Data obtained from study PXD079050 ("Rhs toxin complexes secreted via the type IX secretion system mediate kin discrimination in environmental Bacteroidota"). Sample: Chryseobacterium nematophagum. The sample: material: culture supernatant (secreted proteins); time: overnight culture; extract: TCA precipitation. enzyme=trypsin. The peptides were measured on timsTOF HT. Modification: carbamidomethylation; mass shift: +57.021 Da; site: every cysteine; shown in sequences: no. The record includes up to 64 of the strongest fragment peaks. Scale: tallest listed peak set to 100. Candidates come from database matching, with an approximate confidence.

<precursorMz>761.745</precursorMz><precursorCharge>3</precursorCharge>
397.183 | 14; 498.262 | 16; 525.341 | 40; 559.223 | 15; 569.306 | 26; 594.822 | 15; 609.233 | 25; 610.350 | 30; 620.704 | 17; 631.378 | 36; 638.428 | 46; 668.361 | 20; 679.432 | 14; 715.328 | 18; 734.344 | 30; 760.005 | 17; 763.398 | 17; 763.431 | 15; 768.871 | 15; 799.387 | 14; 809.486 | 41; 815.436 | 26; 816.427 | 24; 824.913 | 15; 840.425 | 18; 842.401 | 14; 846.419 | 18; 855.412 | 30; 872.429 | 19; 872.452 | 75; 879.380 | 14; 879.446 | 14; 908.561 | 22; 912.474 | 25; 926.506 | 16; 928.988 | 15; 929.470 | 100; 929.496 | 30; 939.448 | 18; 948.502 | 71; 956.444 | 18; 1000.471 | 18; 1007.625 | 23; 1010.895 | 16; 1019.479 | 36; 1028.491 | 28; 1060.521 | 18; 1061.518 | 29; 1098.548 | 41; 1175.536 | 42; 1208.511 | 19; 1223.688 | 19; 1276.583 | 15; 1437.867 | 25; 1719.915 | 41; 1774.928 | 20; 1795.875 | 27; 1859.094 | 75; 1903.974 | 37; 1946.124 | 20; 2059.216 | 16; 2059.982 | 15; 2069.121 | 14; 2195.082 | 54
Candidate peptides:
1. ALIINLGGGVVTDMGGFVASTYK	almost certain, 99%
Mods: none
Chemical formula: C103H167N25O31S
Theoretical neutral mass: 2282.1981 Da
Explained intensity: 31%
Source protein: 3-dehydroquinate synthase (aroB, A0A3M7LDQ9)
Observed mass: 2282.213 Da
Explained peaks:
397.183 | 14 <?>; 498.262 | 16 <y4+>; 525.341 | 40 <b5+>; 559.223 | 15 <?>; 569.306 | 26 <?>; 594.822 | 15 <?>; 609.233 | 25 <?>; 610.350 | 30 <?>; 620.704 | 17 <?>; 631.378 | 36 <?>; 638.428 | 46 <b6+>; 668.361 | 20 <y6+>; 679.432 | 14 <?>; 715.328 | 18 <?>; 734.344 | 30 <?>; 760.005 | 17 <?>; 763.398 | 17 <?>; 763.431 | 15 <?>; 768.871 | 15 <?>; 799.387 | 14 <?>; 809.486 | 41 <b9+>; 815.436 | 26 <y7+>; 816.427 | 24 <?>; 824.913 | 15 <?>; 840.425 | 18 <?>; 842.401 | 14 <?>; 846.419 | 18 <?>; 855.412 | 30 <y8-NH3+>; 872.429 | 19 <?>; 872.452 | 75 <y8+>; 879.380 | 14 <?>; 879.446 | 14 <?>; 908.561 | 22 <b10+>; 912.474 | 25 <?>; 926.506 | 16 <?>; 928.988 | 15 <?>; 929.470 | 100 <y9+>; 929.496 | 30 <?>; 939.448 | 18 <?>; 948.502 | 71 <?>; 956.444 | 18 <?>; 1000.471 | 18 <?>; 1007.625 | 23 <b11+>; 1010.895 | 16 <?>; 1019.479 | 36 <?>; 1028.491 | 28 <?>; 1060.521 | 18 <y10+>; 1061.518 | 29 <?>; 1098.548 | 41 <?>; 1175.536 | 42 <y11+>; 1208.511 | 19 <?>; 1223.688 | 19 <b13+>; 1276.583 | 15 <y12+>; 1437.867 | 25 <?>; 1719.915 | 41 <?>; 1774.928 | 20 <?>; 1795.875 | 27 <?>; 1859.094 | 75 <?>; 1903.974 | 37 <?>; 1946.124 | 20 <?>; 2059.216 | 16 <?>; 2059.982 | 15 <?>; 2069.121 | 14 <?>; 2195.082 | 54 <?>